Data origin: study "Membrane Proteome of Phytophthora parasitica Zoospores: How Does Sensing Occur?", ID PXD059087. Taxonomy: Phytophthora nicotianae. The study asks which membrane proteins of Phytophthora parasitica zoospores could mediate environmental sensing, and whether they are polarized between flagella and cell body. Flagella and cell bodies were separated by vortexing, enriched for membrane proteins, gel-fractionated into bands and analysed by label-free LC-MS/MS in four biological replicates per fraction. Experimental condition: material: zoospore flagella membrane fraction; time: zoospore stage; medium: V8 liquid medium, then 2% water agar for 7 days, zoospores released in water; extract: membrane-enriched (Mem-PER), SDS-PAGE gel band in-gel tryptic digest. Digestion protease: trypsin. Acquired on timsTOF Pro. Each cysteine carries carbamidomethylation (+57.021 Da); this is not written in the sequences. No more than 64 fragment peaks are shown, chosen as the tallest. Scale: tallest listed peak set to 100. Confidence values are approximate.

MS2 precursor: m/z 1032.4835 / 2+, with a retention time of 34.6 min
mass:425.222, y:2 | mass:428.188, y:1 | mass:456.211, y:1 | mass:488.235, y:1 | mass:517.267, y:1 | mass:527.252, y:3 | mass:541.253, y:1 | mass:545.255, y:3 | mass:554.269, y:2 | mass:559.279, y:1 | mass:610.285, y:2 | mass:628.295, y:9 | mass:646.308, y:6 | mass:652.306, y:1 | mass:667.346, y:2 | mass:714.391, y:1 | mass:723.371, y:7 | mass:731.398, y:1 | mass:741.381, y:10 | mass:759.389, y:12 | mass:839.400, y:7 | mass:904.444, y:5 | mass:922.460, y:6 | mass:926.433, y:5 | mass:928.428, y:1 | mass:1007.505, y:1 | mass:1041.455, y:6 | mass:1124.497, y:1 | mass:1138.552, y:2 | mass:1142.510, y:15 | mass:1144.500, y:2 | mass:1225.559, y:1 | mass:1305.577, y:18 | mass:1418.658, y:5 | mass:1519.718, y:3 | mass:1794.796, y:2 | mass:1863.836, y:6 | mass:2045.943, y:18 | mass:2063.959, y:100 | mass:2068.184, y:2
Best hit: SIASDATLYTDSN[Deamidated]GLEFMK
Confidence: 0.95
Could also be: -
Modified residues: deamidation on N13 | Error: +5.8 ppm | Bond coverage: 11 of 18 | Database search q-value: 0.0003 | Neutral mass: 2062.952 Da
Assignments:
425.222	y3
554.269	y4
667.346	y5
839.400	y7
926.433	y8
1041.455	y9
1142.510	y10
1305.577	y11
1418.658	y12
1519.718	y13
1863.836	y17
545.255	b6
646.308	b7
759.389	b8
922.460	b9
1225.559	b12
1124.497	y10-H2O
456.211	b5-H2O
527.252	b6-H2O
628.295	b7-H2O
741.381	b8-H2O
904.444	b9-H2O
517.267	a6
731.398	a8
2063.959	precursor